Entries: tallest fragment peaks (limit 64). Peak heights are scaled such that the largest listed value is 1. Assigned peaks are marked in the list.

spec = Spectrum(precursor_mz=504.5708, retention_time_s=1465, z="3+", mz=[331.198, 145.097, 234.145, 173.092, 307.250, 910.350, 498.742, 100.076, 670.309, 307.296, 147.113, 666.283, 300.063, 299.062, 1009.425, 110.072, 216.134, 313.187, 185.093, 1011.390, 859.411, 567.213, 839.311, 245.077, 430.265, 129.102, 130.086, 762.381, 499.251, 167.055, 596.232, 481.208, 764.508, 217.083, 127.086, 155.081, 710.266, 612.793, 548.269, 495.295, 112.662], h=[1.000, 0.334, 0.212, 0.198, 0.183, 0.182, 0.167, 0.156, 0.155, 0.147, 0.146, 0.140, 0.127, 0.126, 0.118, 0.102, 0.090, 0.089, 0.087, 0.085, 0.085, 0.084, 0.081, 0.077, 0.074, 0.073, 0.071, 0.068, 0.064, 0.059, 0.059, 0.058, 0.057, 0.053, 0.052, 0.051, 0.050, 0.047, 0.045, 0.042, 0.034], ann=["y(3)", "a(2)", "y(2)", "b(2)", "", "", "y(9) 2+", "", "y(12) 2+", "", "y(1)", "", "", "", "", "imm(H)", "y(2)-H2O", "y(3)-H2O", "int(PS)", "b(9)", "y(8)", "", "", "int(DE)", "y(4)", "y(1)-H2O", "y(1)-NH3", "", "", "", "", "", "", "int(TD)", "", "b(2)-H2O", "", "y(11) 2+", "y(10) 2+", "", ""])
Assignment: ATDEVHDNEAVPSK (99%)
Modified residues: none
Molecular formula: C62H98N18O26
Monoisotopic mass: 1510.6900 Da
Share of listed intensity explained: 63%
Cleavages seen: 10 of 13
Source protein: Putative cell wall surface anchor family protein (A0A147BGT1)
Organism: Ixodes ricinus
Neutral mass: 1510.691 Da
Order taken from the database: A1-T2, D7-E9

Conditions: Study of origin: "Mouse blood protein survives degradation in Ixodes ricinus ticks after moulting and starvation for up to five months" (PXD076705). Sample from Ixodes ricinus. Experimental condition: material: whole tick protein extract (pooled ticks). Protein digestion was performed with trypsin. Fragmentation by HCD; spectra measured on Q Exactive HF.